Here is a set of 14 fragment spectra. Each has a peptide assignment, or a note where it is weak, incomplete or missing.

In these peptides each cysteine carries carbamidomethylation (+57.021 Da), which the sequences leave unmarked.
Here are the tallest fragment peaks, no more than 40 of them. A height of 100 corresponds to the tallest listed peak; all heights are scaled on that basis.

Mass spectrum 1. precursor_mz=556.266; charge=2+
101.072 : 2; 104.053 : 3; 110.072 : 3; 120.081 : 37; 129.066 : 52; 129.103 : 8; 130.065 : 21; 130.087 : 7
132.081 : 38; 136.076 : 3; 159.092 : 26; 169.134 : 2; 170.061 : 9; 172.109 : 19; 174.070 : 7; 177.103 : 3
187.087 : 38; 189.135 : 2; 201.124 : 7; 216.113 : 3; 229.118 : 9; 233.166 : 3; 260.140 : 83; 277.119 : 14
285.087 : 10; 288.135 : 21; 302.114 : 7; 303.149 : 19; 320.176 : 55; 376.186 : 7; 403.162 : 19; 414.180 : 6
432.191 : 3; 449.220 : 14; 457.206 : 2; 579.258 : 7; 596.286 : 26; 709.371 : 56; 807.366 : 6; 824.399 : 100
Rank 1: TWDLFEMR[Methyl]
Posterior probability: 90%
Monoisotopic mass: 1110.5168 Da | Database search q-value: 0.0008
Ions assigned: {"imm M": 104.05, "imm F": 120.08, "imm W": 159.09, "y1-NH3": 172.11, "y1": 189.14, "int(DL-CO)": 201.12, "int(DL)": 229.12, "a2": 260.14, "int(FE)": 277.12, "b2": 288.14, "int(WD)": 302.11, "y2-NH3": 303.15, "y2": 320.18, "int(DLF)": 376.19, "b3": 403.16, "y3-NH3": 432.19, "y3": 449.22, "y4-NH3": 579.26, "y4": 596.29, "y5": 709.37, "y6-NH3": 807.37, "y6": 824.40}

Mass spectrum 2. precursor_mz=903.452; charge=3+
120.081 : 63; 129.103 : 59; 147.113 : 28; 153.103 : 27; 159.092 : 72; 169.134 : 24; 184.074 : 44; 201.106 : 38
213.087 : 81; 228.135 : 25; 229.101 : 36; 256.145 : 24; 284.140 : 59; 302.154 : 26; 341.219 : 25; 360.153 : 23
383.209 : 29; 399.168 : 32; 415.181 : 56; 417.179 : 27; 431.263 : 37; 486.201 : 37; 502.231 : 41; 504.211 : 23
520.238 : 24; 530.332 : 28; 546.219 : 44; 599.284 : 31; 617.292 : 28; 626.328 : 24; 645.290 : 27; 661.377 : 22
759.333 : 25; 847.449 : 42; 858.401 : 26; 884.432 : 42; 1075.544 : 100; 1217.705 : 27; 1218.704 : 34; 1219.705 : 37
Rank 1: EFKDPWVPDFGSIIPMWMVNVAK picked at isotope +2
Posterior probability: 90%
Monoisotopic mass: 2705.3386 Da | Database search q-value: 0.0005
Ions assigned: {"imm F": 120.08, "y1-H2O": 129.10, "y1": 147.11, "imm W": 159.09, "int(PDF)": 360.15, "int(PWV)": 383.21, "int(DPW)": 399.17, "int(PMW)": 415.18, "int(PDFG)": 417.18, "y4": 431.26, "b4-H2O": 502.23, "int(PDFGS)": 504.21, "b4": 520.24, "y5": 530.33, "int(PMWM)": 546.22, "b5-H2O": 599.28, "b5": 617.29, "int(PMWMV)": 645.29, "y6": 661.38, "int(PMWMVN)": 759.33, "y7": 847.45, "b7-H2O": 884.43, "y9": 1075.54}

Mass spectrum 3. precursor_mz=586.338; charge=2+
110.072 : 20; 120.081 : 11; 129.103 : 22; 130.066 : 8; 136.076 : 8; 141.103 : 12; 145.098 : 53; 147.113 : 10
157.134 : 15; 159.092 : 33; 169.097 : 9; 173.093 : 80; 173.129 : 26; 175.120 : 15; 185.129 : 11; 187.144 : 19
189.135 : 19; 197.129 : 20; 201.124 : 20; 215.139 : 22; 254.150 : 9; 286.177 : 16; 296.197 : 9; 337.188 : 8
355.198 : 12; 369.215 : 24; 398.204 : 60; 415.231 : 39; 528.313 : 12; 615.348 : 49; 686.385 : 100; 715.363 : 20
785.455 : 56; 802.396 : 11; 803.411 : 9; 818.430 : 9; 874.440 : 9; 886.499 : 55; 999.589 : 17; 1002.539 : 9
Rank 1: TALTVASIPE[Methyl]R
Posterior probability: 80%
Not ruled out: TALTVASIPER[Methyl] (confidence 5%)
Ions assigned (best match): {"a2": 145.10, "int(AL-CO)": 157.13, "b2": 173.09, "int(TV-CO)": 173.13, "y1": 175.12, "int(AL)": 185.13, "int(LT-CO)": 187.14, "int(LT-H2O)": 197.13, "int(TV)": 201.12, "int(LT)": 215.14, "b3": 286.18, "b4-H2O": 369.22, "y3-NH3": 398.20, "y3": 415.23, "y4": 528.31, "y5": 615.35, "y6": 686.39, "y7": 785.46, "y8": 886.50, "y9": 999.59}

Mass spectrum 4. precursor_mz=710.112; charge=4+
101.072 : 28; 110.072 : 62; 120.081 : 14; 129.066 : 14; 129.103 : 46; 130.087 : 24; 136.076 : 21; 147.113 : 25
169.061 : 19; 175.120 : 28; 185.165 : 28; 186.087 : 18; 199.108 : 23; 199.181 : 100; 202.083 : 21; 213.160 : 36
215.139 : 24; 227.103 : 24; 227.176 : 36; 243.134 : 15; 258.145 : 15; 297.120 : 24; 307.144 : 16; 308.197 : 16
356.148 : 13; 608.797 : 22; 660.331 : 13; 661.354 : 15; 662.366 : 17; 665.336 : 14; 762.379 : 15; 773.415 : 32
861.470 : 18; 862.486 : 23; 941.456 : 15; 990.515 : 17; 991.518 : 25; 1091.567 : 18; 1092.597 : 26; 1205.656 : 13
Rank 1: ILEGQSNLVSNHEVYEHILEQQQK picked at isotope +2
Posterior probability: 50%
Not ruled out: ILEGQSN[Deamidated]LVSNHEVYEHILEQQQK picked at isotope +1 (confidence 5%)
Ions assigned (best match): {"imm Q": 101.07, "imm H": 110.07, "y1-H2O": 129.10, "y1-NH3": 130.09, "imm Y": 136.08, "y1": 147.11, "a2": 199.18, "b2": 227.18, "y2-NH3": 258.15, "y5": 660.33, "y6": 773.42, "y15^2": 941.46}

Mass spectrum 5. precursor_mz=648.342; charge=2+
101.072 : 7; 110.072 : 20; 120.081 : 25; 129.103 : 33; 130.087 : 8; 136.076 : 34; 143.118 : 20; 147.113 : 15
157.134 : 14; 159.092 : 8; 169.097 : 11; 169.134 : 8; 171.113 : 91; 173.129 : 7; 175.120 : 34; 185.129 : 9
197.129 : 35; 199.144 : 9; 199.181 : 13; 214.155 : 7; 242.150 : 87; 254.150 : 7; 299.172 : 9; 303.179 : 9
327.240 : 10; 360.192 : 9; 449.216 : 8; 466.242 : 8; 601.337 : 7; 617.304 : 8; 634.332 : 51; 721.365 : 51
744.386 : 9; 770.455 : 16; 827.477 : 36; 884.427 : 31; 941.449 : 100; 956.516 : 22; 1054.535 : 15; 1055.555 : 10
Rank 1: LGALGYSPAYGAR
Posterior probability: 99%
Monoisotopic mass: 1294.6670 Da | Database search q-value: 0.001
Ions assigned: {"imm Y": 136.08, "a2": 143.12, "int(AL-CO)": 157.13, "int(PA)": 169.10, "b2": 171.11, "y1": 175.12, "int(AL)": 185.13, "a3": 214.16, "b3": 242.15, "int(GALG)": 299.17, "y3": 303.18, "y4-NH3": 449.22, "y4": 466.24, "y6-NH3": 617.30, "y6": 634.33, "y7": 721.37, "y8": 884.43, "y9": 941.45, "y10": 1054.54}

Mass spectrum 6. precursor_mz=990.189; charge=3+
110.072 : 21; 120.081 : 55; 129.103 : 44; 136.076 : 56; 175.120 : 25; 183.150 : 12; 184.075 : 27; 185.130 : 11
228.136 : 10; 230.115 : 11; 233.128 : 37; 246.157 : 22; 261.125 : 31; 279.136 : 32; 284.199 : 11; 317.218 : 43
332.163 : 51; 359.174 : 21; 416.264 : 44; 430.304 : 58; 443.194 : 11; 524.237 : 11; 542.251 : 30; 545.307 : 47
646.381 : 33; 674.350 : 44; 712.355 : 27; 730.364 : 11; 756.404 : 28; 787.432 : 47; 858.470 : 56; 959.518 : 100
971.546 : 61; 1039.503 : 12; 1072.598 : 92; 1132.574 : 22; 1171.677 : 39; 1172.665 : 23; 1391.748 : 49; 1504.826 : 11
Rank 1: GKGNTAAGVFTQPYALGYVLTALEEGIAR picked at isotope +1
Posterior probability: 98%
Monoisotopic mass: 2966.5502 Da | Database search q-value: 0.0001
Ions assigned: {"imm F": 120.08, "imm Y": 136.08, "y1": 175.12, "int(AL)": 185.13, "int(AGV)": 228.14, "int(TQ)": 230.12, "int(PY-CO)": 233.13, "y2": 246.16, "int(PY)": 261.13, "int(PYA)": 332.16, "y4": 416.26, "y5": 545.31, "y6": 674.35, "b9": 756.40, "y7": 787.43, "y8": 858.47, "y9": 959.52, "y10": 1072.60, "b12": 1132.57, "y11": 1171.68, "y13": 1391.75, "y14": 1504.83}

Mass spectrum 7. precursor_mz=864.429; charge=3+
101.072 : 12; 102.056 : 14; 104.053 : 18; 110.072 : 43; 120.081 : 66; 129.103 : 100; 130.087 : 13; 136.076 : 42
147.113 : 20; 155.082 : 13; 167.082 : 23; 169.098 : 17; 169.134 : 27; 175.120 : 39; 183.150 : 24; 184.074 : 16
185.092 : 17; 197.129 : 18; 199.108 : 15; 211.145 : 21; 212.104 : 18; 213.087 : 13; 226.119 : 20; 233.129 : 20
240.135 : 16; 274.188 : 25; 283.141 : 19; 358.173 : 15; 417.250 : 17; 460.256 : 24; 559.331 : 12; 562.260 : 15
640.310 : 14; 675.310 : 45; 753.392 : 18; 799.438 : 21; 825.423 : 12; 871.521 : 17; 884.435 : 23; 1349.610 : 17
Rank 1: KLNSQTIGVM[Oxidation]ITAS[Phospho]HNPAVDNGVK picked at isotope +1
Posterior probability: 35%
Not ruled out: KLNSQTIGVM[Oxidation]IT[Phospho]ASHNPAVDNGVK picked at isotope +1 (confidence 10%); KLNS[Phospho]QTIGVM[Oxidation]ITASHNPAVDNGVK picked at isotope +1 (confidence 5%)
Ions assigned (best match): {"imm Q": 101.07, "imm M": 104.05, "imm H": 110.07, "y1-H2O": 129.10, "y1-NH3": 130.09, "y1": 147.11, "y4": 417.25, "y8": 799.44}

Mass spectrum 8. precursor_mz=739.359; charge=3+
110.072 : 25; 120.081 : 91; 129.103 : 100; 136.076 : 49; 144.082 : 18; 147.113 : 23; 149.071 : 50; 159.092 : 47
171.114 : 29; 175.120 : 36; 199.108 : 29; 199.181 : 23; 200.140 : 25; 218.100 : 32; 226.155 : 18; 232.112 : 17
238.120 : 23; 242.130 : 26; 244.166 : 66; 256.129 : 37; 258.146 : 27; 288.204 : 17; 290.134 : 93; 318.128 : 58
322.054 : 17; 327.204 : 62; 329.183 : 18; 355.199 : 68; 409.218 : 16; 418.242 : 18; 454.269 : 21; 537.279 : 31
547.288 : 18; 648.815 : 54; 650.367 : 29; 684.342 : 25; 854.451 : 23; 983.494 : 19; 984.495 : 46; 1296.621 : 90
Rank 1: WMFPTGVVPTDEGLHETAAR picked at isotope +2
Posterior probability: 90%
Monoisotopic mass: 2213.0575 Da | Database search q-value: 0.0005
Ions assigned: {"imm H": 110.07, "imm F": 120.08, "imm W": 159.09, "y1": 175.12, "int(PTG-H2O)": 238.12, "int(PTG)": 256.13, "int(TGV)": 258.15, "a2": 290.13, "b2": 318.13, "int(PTGV)": 355.20, "y4": 418.24, "int(PTGVV)": 454.27, "y5": 547.29, "y12^2": 648.82, "y6": 684.34, "y8": 854.45, "y9": 983.49, "y9+i": 984.50, "y12": 1296.62}

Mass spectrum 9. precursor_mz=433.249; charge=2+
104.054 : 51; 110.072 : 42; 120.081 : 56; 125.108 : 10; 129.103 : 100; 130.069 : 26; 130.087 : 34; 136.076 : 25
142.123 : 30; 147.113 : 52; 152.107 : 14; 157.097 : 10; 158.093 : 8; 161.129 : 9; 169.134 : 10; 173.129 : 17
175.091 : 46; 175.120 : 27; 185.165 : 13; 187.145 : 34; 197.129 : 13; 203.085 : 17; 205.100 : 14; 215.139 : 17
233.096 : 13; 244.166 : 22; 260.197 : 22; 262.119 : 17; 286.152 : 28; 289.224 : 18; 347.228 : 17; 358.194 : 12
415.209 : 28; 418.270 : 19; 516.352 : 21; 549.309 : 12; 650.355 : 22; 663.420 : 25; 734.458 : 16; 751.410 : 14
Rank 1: MAFGGLK[Methyl]K
Posterior probability: 90%
Monoisotopic mass: 864.4891 Da | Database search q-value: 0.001
Ions assigned: {"imm M": 104.05, "imm F": 120.08, "y1-H2O": 129.10, "y1-NH3": 130.09, "y1": 147.11, "a2": 175.09, "b2": 203.09, "int(FGG)": 262.12, "y2": 289.22, "y5": 516.35, "y6": 663.42, "y7": 734.46}

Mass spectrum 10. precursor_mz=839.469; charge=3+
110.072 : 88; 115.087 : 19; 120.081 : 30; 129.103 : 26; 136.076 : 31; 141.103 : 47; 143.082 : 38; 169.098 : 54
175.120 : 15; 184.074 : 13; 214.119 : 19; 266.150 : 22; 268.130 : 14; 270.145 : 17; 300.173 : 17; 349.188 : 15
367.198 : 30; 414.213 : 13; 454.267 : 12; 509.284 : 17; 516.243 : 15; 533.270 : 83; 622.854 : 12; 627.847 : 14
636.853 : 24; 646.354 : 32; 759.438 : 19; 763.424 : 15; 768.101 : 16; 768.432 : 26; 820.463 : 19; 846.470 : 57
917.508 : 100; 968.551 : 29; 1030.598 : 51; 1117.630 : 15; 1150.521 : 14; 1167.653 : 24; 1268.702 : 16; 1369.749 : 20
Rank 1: AAAPPATPLTAALTTHLASLLPSSSR picked at isotope +1
Posterior probability: 99%
Monoisotopic mass: 2514.3806 Da | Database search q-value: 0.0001
Ions assigned: {"imm H": 110.07, "a2": 115.09, "int(AP-CO)": 141.10, "b2": 143.08, "int(AP)": 169.10, "y1": 175.12, "b3": 214.12, "int(APP)": 266.15, "int(PAT)": 270.15, "y3": 349.19, "int(PPAT)": 367.20, "int(PLTAA)": 454.27, "y5-NH3": 516.24, "y5": 533.27, "y6": 646.35, "y7": 759.44, "y23^3": 768.10, "y15-H2O^2": 768.43, "y8": 846.47, "y9": 917.51, "y19^2": 968.55, "y10": 1030.60, "y11": 1167.65, "y12": 1268.70, "y13": 1369.75}

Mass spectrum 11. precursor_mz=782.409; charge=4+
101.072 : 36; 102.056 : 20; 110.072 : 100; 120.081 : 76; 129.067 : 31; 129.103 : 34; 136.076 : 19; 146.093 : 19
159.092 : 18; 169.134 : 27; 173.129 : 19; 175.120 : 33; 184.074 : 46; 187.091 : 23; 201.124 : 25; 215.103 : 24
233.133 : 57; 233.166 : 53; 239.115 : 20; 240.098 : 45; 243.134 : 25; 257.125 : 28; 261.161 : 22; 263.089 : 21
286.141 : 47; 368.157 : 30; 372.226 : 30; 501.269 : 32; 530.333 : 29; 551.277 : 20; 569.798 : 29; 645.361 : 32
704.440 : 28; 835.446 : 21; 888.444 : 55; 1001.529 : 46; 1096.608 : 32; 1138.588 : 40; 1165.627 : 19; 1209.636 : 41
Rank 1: QQQQLLNHEVTELLEIAHIQDDLLER picked at isotope +1
Posterior probability: 70%
Not ruled out: QQQQLLN[Deamidated]HEVTELLEIAHIQDDLLER (confidence 10%)
Ions assigned (best match): {"a1": 101.07, "imm E": 102.06, "imm H": 110.07, "int(VT-CO)": 173.13, "y1": 175.12, "int(VT)": 201.12, "b2-H2O": 239.12, "b2-NH3": 240.10, "int(EL)": 243.13, "b2": 257.13, "b3-NH3": 368.16, "y8^2": 501.27, "y4": 530.33, "b9-H2O^2": 551.28, "y9^2": 569.80, "y5": 645.36, "b7-H2O": 835.45, "y7": 888.44, "y8": 1001.53, "y9": 1138.59, "y10": 1209.64}

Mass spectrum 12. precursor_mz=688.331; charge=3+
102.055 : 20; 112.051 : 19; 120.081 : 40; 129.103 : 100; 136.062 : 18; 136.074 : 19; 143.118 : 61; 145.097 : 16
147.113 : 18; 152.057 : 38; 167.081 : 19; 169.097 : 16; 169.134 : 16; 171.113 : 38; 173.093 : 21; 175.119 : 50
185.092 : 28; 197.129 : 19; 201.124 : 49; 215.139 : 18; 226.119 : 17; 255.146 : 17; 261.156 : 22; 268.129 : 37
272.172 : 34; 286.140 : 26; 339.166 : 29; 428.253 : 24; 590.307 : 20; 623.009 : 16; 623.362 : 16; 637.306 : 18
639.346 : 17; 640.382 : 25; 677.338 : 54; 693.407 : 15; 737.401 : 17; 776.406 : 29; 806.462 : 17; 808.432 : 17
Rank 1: LGGGRIS[Phospho]PTSS[Phospho]IVSGFNPR picked at isotope +1
Posterior probability: 30%
Not ruled out: LGGGRIS[Phospho]PTS[Phospho]SIVSGFNPR picked at isotope +1 (confidence 30%); LGGGRIS[Phospho]PT[Phospho]SSIVSGFNPR picked at isotope +1 (confidence 10%)
Ions assigned (best match): {"imm F": 120.08, "a2": 143.12, "b2": 171.11, "y1": 175.12, "y2-NH3": 255.15, "int(PTS-H2O)": 268.13, "y2": 272.17, "int(PTS)": 286.14, "y5": 590.31, "b7-H3PO4": 623.36, "y6": 677.34, "y7": 776.41}

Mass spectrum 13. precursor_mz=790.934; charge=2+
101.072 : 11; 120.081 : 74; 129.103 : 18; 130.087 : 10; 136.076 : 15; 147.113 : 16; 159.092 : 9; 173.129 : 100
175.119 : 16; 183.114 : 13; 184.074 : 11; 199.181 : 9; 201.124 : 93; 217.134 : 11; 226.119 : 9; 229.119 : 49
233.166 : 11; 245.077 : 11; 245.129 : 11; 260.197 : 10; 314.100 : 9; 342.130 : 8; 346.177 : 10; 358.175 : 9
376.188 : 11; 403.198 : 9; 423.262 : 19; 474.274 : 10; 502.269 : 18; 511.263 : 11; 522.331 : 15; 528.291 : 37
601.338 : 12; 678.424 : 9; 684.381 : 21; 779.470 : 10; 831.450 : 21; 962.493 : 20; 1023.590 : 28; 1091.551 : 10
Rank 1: SLLDEPFTGVVYLK
Posterior probability: 99%
Monoisotopic mass: 1579.8498 Da | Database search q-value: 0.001
Ions assigned: {"imm F": 120.08, "y1-H2O": 129.10, "y1-NH3": 130.09, "imm Y": 136.08, "y1": 147.11, "a2": 173.13, "b2-H2O": 183.11, "b2": 201.12, "int(PF-CO)": 217.13, "int(LD)": 229.12, "int(DE)": 245.08, "int(PF)": 245.13, "y2": 260.20, "int(DEP)": 342.13, "int(PFT)": 346.18, "int(PFTG)": 403.20, "y3": 423.26, "int(PFTGV)": 502.27, "y4": 522.33, "int(PFTGVV)": 601.34, "y6": 678.42, "y7": 779.47, "y9": 1023.59}

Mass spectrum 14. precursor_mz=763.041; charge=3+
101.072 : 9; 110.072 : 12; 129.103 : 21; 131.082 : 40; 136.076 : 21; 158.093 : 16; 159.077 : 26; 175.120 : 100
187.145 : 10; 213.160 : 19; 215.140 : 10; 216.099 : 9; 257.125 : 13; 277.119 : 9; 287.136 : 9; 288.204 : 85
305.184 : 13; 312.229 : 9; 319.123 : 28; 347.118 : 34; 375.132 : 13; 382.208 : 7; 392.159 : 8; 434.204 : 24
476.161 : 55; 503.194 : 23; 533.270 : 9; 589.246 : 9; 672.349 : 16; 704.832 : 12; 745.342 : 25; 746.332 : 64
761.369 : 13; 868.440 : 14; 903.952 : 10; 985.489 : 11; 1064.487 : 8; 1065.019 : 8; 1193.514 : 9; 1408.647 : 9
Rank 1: SAGTYATIISKEEETREDGTK picked at isotope +1
Posterior probability: 99%
Monoisotopic mass: 2285.1023 Da | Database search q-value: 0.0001
Ions assigned: {"y1-H2O": 129.10, "a2": 131.08, "imm Y": 136.08, "b2": 159.08, "b3": 216.10, "y3": 305.18, "y12^2": 704.83, "y13^2": 761.37, "y15^2": 868.44, "y16^2": 903.95, "y17^2": 985.49, "y9": 1064.49, "y10": 1193.51, "y12": 1408.65}

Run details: In terms of species, the sample is from Neurospora crassa. The enzyme used for digestion was trypsin. The instrument in this experiment was Q Exactive.